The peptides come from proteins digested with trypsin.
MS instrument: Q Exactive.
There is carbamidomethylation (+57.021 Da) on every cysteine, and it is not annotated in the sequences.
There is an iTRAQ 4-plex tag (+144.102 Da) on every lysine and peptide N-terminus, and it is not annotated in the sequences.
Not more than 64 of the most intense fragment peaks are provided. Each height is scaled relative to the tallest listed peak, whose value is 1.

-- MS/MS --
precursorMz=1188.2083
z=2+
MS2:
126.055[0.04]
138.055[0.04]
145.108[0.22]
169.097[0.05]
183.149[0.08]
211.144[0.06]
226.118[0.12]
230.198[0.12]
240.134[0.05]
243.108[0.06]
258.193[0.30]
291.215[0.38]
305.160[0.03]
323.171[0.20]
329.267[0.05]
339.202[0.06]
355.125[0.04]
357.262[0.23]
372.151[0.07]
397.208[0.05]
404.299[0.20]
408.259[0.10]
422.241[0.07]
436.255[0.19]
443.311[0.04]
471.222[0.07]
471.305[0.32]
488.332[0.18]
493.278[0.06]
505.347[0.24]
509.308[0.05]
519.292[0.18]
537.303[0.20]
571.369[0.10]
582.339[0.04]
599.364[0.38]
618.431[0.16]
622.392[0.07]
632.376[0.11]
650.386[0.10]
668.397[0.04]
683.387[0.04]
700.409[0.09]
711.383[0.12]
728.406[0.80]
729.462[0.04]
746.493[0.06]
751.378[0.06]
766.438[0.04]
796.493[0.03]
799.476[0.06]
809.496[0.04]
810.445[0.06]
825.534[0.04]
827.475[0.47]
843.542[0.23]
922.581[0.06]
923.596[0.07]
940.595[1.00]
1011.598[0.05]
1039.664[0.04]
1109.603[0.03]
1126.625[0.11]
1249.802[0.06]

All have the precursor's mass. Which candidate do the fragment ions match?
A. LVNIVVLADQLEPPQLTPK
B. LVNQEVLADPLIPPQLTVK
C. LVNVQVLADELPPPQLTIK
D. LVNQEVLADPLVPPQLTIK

Answer: D, LVNQEVLADPLVPPQLTIK.

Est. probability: 99%
Peak assignments: 145.11 is intact tag; 183.15 is internal PL-CO; 211.14 is internal PL; 226.12 is internal PQ; 230.20 is a1+; 243.11 is internal NQ; 258.19 is b1+; 291.22 is y1+; 323.17 is internal PPQ; 329.27 is a2+; 339.20 is internal PQL; 357.26 is b2+; 372.15 is internal NQE; 397.21 is internal LADP; 404.30 is y2+; 422.24 is internal VPPQ; 436.26 is internal PPQL; 443.31 is a3+; 471.22 is internal VNQE; 471.31 is b3+; 505.35 is y3+; 537.30 is internal PPQLT; 571.37 is a4+; 582.34 is b4-NH3+; 599.36 is b4+; 618.43 is y4+; 632.38 is internal PLVPPQ; 650.39 is internal PPQLTI; 700.41 is a5+; 711.38 is b5-NH3+; 728.41 is b5+; 729.46 is y5-NH3+; 746.49 is y5+; 799.48 is a6+; 810.45 is b6-NH3+; 825.53 is y6-H2O+; 827.48 is b6+; 843.54 is y6+; 922.58 is y7-H2O+; 940.60 is y7+; 1011.60 is b8+; 1039.66 is y8+; 1109.60 is b9-NH3+; 1126.63 is b9+; 1249.80 is y10+